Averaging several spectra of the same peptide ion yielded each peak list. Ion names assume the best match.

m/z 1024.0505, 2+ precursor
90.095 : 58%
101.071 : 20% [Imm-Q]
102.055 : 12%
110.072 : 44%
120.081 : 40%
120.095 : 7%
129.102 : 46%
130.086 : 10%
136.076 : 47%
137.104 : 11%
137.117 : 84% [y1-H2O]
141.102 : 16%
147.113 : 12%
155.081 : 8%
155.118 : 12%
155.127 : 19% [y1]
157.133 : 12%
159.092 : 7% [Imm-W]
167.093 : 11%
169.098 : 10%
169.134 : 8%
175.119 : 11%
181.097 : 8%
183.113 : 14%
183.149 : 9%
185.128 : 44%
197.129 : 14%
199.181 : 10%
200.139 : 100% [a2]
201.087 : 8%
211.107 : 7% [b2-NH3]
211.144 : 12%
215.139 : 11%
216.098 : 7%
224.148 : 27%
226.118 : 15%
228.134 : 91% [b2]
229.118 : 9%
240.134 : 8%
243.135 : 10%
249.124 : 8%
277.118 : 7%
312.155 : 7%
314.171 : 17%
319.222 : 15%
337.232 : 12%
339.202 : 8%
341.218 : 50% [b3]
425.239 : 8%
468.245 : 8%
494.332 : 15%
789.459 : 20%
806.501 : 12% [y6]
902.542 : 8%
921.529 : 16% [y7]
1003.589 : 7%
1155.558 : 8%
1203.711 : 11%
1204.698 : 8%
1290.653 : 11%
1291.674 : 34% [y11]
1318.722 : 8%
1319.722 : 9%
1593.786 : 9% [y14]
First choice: NIILSSQPGTDDR(+10)VTWVK(+8), 0.90
Share of listed intensity explained: 37%
Cleavages seen: 7 of 17
Protein's organism: Escherichia coli

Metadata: Sample origin: Escherichia coli. Fragmentation method: HCD.